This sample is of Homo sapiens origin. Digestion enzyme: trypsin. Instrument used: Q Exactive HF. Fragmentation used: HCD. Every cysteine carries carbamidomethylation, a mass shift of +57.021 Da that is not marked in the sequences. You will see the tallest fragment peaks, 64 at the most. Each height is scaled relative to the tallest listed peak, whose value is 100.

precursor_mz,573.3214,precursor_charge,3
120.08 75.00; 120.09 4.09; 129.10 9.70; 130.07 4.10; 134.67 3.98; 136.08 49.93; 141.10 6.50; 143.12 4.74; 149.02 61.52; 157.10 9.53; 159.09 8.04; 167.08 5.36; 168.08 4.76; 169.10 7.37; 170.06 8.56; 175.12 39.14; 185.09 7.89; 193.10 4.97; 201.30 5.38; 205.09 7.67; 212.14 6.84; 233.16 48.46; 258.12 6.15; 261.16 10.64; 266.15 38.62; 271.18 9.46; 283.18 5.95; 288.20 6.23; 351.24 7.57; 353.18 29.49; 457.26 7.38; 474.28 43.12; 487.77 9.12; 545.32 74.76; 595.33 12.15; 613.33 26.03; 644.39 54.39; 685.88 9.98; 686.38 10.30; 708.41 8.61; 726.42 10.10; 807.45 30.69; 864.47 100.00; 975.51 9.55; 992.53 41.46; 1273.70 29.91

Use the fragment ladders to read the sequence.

The precursor is at m/z 573.3214, its charge is 3+, and its neutral mass is 1716.942 Da.

y series, C-terminal end first, starting from the mass of water plus a proton (19.018):
y1 175.12: +156.10 = R
y2 288.20: +113.08 = L/I
y3 474.28: +186.08 = W
y4 545.32: +71.04 = A
y5 644.39: +99.07 = V
y6 807.45: +163.06 = Y
y7 864.47: +57.02 = G
y8 992.53: +128.06 = Q
y ion 1273.70: +281.17 = a gap that this step does not resolve
From the last y ion up to MH+: 444.25 = a gap that this step does not resolve

b ladder, read from the N-terminal end, beginning with a proton (1.007):
b2 261.16: +260.15 = maybe F + L/I; order not shown
b ion 613.33: +352.17 = a gap that this step does not resolve
b ion 726.42: +113.09 = L/I

The complement of y 1273.70 lies 184.10 from b 261.16: maybe P + S; order not shown
The complement of y 1273.70 lies 168.07 from b 613.33: maybe A + P; order not shown

That gives <260.15><184.10><168.07>LQGYVAWLR; these steps do not settle the rest. Any L could be I.

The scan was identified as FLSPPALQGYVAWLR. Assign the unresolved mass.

The gap of 260.15 is FL, calculated 260.152.
The gap of 184.10 is SP, calculated 184.085.
The gap of 168.07 is PA, calculated 168.090.
Peptide mass: 1716.935 Da (calculated).

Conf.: secure, 99%
What each peak is:
120.08 imm(F)
136.08 imm(Y)
141.10 internal PA-CO
157.10 internal SP-CO
159.09 imm(W)
167.08 internal SP-H2O
169.10 internal PA
175.12 y1
185.09 internal SP
233.16 a2
258.12 internal AW
261.16 b2
266.15 internal PPA
271.18 y2-NH3
288.20 y2
353.18 internal SPPA
457.26 y3-NH3
474.28 y3
545.32 y4
595.33 b6-H2O
613.33 b6
644.39 y5
685.88 y12++
686.38 y12++ iso1
708.41 b7-H2O
726.42 b7
807.45 y6
864.47 y7
975.51 y8-NH3
992.53 y8
1273.70 y11